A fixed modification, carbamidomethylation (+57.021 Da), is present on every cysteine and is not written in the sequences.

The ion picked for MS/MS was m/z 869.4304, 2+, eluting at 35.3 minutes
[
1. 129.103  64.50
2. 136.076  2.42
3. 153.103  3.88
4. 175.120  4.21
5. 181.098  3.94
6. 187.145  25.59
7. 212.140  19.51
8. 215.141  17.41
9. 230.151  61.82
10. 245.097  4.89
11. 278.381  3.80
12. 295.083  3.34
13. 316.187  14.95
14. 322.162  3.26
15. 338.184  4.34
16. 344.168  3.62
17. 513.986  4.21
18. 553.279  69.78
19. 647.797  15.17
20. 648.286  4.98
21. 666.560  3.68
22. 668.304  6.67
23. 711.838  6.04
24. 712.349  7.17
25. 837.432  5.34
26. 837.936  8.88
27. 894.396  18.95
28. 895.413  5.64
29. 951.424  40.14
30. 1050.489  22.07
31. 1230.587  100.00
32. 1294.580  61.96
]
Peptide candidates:
1) TLTKPM[+15.9949]VGPEDAGSYR, probability 0.99
Modified residues: oxidation on M6; Monoisotopic mass: 1736.8403 Da; Precursor mass error: +3.4 ppm; Matched intensity: 83%; Cleavages seen: 10 of 15; Source protein: Izumo sperm-egg fusion protein 1 (IZUMO1, Q8IYV9); Stretches of unproven order: T1-L2, P5-M6, P9-E10, A12-S14
Matched peaks:
1230.587,y12-CH4SO
553.279,y5
1294.580,y12
230.151,internal-TK
951.424,y9
187.145,a2
1050.489,y10
212.140,internal-TK-H2O
894.396,y8
215.141,b2
647.797,y12^2
316.187,b3
837.936,prec-CH4SO^2+i
668.304,y6
711.838,y13^2
837.432,prec-CH4SO^2
245.097,internal-PM[+15.9949]
338.184,y2
175.120,y1
344.168,internal-PM[+15.9949]V
136.076,Imm-Y

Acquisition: Organism of origin: Homo sapiens. MS/MS fragmentation: HCD.